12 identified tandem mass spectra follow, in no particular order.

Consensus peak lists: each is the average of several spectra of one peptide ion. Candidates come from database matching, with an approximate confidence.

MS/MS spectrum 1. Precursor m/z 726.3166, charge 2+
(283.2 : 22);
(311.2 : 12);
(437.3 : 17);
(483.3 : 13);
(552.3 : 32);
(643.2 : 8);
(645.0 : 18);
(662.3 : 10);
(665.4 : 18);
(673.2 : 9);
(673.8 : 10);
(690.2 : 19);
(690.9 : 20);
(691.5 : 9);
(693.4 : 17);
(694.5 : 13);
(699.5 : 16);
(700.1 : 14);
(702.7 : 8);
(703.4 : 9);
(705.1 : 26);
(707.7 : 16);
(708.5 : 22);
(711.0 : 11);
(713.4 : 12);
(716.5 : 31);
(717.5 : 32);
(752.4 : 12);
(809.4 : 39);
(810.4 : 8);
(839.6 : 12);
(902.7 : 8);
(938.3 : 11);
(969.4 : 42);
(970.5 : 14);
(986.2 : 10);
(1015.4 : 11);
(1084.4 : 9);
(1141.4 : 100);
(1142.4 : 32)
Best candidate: YFGDC[Carbamidomethyl]GSIDYVR, 99%
Interpreted peaks: 283.2 -> a2; 311.2 -> b2; 437.3 -> y3; 483.3 -> b4; 552.3 -> y4; 643.2 -> b5; 645.0 -> y11 2+; 665.4 -> y5; 717.5 -> precursor-H2O 2+; 752.4 -> y6; 809.4 -> y7; 810.4 -> y7 M+1; 969.4 -> y8; 970.5 -> y8 M+1; 1015.4 -> b9; 1084.4 -> y9; 1141.4 -> y10; 1142.4 -> y10 M+1

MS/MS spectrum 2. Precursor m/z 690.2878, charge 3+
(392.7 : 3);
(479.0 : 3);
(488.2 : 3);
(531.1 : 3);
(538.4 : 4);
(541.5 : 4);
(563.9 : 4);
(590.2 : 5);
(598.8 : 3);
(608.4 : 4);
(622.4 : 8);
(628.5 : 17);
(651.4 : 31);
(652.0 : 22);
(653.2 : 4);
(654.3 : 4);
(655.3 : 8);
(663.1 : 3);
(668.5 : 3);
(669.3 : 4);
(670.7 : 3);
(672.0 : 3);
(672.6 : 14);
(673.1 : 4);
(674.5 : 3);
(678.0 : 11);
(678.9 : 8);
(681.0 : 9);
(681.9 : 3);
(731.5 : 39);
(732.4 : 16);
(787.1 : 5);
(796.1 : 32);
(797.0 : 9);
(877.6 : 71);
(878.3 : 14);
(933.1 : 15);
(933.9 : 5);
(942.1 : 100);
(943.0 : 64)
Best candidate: SVEYEC[Carbamidomethyl]PESGFPTHC[Carbamidomethyl]NR, 90%
Interpreted peaks: 392.7 -> y6 2+; 538.4 -> y9 2+; 590.2 -> b5-H2O; 608.4 -> b5; 628.5 -> y15 3+; 651.4 -> y11 2+; 669.3 -> y5-H2O; 731.5 -> y12 2+; 796.1 -> y13 2+; 877.6 -> y14 2+; 933.1 -> y15-H2O 2+; 942.1 -> y15 2+

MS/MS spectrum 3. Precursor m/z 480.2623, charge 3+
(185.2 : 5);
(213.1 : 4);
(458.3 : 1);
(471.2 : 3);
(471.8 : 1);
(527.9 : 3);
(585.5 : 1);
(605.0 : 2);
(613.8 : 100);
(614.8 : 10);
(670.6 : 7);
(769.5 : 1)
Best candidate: VIGDATLGPM[Oxidation]LAHK, 90%
Interpreted peaks: 185.2 -> a2; 213.1 -> b2; 527.9 -> y10 2+; 613.8 -> y12 2+; 769.5 -> y7

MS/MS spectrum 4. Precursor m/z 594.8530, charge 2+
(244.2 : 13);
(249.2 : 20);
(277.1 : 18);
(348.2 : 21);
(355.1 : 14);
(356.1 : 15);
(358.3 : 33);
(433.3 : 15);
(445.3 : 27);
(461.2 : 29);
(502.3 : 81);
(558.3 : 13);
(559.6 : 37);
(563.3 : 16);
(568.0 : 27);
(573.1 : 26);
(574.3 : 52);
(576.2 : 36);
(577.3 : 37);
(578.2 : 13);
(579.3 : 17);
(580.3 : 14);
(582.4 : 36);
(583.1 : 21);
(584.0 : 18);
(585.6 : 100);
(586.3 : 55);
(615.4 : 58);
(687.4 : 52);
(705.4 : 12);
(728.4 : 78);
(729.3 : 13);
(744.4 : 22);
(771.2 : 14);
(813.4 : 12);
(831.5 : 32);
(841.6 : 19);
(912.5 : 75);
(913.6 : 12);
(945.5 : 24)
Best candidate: YIAIIIGSNPK, 99%
Interpreted peaks: 244.2 -> y2; 249.2 -> a2; 277.1 -> b2; 348.2 -> b3; 358.3 -> y3; 433.3 -> a4; 445.3 -> y4; 461.2 -> b4; 502.3 -> y5; 574.3 -> b5; 585.6 -> precursor-H2O 2+; 615.4 -> y6; 687.4 -> b6; 728.4 -> y7; 729.3 -> y7 M+1; 744.4 -> b7; 813.4 -> b8-H2O; 831.5 -> b8; 841.6 -> y8; 912.5 -> y9; 913.6 -> y9 M+1; 945.5 -> b9

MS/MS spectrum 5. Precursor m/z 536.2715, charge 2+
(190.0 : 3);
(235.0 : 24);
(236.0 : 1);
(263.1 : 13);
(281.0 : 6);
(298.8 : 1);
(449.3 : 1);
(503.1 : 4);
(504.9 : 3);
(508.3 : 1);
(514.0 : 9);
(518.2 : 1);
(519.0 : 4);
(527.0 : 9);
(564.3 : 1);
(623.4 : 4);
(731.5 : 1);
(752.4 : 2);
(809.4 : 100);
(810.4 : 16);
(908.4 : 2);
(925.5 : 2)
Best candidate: YVGEDTFIK, 99%
Interpreted peaks: 235.0 -> a2; 263.1 -> b2; 449.3 -> b4; 527.0 -> precursor-H2O 2+; 564.3 -> b5; 623.4 -> y5; 809.4 -> y7; 810.4 -> y7 M+1; 925.5 -> b8

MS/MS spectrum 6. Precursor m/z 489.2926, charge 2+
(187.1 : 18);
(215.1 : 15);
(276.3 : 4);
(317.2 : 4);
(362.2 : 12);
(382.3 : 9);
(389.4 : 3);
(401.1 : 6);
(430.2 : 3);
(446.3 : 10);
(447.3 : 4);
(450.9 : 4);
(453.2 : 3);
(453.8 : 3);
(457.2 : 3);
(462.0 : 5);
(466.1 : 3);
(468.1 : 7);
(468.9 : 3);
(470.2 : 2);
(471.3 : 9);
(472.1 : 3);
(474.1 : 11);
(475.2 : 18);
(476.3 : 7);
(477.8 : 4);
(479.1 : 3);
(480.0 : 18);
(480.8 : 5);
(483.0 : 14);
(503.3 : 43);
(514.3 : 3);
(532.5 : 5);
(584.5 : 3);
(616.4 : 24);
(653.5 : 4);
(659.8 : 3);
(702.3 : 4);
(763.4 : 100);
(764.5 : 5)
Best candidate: TLFLGGITR, 99%
Interpreted peaks: 187.1 -> a2; 215.1 -> b2; 276.3 -> y2; 362.2 -> b3; 382.3 -> y7 2+; 389.4 -> y3; 446.3 -> y4; 457.2 -> b4-H2O; 475.2 -> b4; 476.3 -> b4 M+1; 503.3 -> y5; 514.3 -> b5-H2O; 616.4 -> y6; 702.3 -> b7; 763.4 -> y7; 764.5 -> y7 M+1

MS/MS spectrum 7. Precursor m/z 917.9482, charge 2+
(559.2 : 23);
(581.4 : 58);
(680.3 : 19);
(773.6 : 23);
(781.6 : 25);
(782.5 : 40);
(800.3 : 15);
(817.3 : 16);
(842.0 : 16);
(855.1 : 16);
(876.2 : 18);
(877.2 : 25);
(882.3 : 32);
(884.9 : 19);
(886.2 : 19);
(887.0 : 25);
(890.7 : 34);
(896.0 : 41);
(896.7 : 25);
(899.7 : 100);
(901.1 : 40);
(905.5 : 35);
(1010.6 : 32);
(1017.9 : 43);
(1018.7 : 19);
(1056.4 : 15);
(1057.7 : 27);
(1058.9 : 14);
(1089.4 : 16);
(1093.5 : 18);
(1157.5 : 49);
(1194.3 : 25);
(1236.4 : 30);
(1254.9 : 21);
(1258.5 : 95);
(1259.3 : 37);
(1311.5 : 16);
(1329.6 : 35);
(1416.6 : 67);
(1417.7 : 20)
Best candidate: TGLFSATM[Oxidation]NDTVSSFLK, 99%
Interpreted peaks: 559.2 -> b6-H2O; 581.4 -> y5; 680.3 -> y6; 773.6 -> y14-H2O 2+; 781.6 -> y7; 782.5 -> y14 2+; 896.7 -> y8; 1010.6 -> y9; 1157.5 -> y10; 1258.5 -> y11; 1259.3 -> y11 M+1; 1329.6 -> y12; 1416.6 -> y13; 1417.7 -> y13 M+1

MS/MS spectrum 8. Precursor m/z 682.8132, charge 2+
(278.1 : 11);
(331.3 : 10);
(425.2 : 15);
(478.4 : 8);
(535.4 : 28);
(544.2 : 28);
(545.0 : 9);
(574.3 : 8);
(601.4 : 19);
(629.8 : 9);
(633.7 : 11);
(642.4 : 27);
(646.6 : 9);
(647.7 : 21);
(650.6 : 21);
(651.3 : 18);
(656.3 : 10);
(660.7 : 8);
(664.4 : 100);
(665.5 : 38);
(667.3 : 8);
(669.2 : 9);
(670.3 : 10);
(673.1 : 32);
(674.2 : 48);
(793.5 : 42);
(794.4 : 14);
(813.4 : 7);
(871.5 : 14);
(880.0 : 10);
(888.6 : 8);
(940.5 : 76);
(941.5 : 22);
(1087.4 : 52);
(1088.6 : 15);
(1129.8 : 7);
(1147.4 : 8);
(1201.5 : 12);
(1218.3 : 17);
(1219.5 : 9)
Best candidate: YNM[Oxidation]FEEGFLAK, 99%
Interpreted peaks: 278.1 -> b2; 331.3 -> y3; 425.2 -> b3; 478.4 -> y4; 535.4 -> y5; 544.2 -> a4; 574.3 -> b9 2+; 601.4 -> y10 2+; 664.4 -> y6; 665.5 -> y6 M+1; 674.2 -> precursor-H2O 2+; 793.5 -> y7; 794.4 -> y7 M+1; 813.4 -> b6-NH3; 940.5 -> y8; 941.5 -> y8 M+1; 1087.4 -> y9; 1088.6 -> y9 M+1; 1147.4 -> b9; 1201.5 -> y10 or b10-NH3

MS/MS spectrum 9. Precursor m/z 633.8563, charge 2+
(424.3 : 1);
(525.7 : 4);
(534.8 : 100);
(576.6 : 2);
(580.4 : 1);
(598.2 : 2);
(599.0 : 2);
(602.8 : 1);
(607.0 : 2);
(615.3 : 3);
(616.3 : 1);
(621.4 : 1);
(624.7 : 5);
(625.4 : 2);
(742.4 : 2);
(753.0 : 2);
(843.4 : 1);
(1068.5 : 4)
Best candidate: VVPGATPVIDGNK, 90%
Interpreted peaks: 525.7 -> y11-H2O 2+; 534.8 -> y11 2+; 624.7 -> precursor-H2O 2+; 1068.5 -> y11

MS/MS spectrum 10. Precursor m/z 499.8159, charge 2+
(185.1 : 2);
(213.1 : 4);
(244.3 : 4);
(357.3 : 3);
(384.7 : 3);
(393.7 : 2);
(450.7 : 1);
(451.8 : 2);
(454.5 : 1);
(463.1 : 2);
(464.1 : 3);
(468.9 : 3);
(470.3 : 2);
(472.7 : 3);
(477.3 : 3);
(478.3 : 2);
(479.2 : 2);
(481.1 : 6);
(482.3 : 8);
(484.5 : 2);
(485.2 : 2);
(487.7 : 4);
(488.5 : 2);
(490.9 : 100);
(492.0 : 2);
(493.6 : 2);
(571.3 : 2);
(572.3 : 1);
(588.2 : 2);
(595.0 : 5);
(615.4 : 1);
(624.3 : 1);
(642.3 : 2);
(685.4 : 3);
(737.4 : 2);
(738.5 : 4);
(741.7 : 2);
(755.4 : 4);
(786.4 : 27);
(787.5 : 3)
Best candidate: VLTNTILPK, 99%
Interpreted peaks: 185.1 -> a2; 213.1 -> b2; 357.3 -> y3; 470.3 -> y4; 490.9 -> precursor-H2O 2+; 642.3 -> b6; 685.4 -> y6; 737.4 -> b7-H2O; 738.5 -> b7-NH3; 755.4 -> b7; 786.4 -> y7; 787.5 -> y7 M+1

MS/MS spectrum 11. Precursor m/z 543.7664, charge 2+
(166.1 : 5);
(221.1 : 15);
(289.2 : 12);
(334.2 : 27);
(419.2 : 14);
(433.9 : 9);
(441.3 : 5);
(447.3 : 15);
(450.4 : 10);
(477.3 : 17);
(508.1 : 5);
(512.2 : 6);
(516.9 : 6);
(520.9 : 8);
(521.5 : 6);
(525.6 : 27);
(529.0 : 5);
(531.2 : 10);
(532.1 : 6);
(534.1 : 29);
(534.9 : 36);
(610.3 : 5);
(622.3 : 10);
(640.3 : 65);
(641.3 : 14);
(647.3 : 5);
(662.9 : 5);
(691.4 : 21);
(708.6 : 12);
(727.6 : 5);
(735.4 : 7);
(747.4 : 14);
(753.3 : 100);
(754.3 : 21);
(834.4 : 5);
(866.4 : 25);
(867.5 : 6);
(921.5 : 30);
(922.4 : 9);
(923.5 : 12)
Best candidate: YGIIYHSSF, 99%
Interpreted peaks: 166.1 -> y1; 221.1 -> b2; 334.2 -> b3; 433.9 -> y7 2+; 447.3 -> b4; 477.3 -> y4; 534.9 -> precursor-H2O 2+; 610.3 -> b5; 622.3 -> y5-H2O; 640.3 -> y5; 641.3 -> y5 M+1; 735.4 -> y6-H2O; 747.4 -> b6; 753.3 -> y6; 754.3 -> y6 M+1; 834.4 -> b7; 866.4 -> y7; 867.5 -> y7 M+1; 921.5 -> b8; 922.4 -> b8 M+1; 923.5 -> y8

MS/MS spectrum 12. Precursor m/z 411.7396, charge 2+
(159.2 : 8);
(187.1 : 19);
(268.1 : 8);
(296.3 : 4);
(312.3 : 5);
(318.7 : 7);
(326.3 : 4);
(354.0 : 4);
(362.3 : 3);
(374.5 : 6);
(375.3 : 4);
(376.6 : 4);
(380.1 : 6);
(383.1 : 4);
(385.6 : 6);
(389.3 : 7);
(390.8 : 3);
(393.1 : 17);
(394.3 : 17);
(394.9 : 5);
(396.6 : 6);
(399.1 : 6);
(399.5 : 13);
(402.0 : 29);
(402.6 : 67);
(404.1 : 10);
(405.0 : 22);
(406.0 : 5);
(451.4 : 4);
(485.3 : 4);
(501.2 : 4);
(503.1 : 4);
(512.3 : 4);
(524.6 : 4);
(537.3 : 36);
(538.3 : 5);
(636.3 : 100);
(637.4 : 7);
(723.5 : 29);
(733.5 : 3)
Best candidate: VSVYNLK, 95%
Interpreted peaks: 159.2 -> a2; 187.1 -> b2; 268.1 -> b3-H2O; 318.7 -> y5 2+; 362.3 -> y6 2+; 402.6 -> precursor-H2O 2+; 537.3 -> y4; 538.3 -> y4 M+1; 636.3 -> y5; 637.4 -> y5 M+1; 723.5 -> y6

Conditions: The sample was prepared from Schizosaccharomyces pombe. Fragmentation technique: CID. Expect fragment mass errors of up to 0.5 m/z.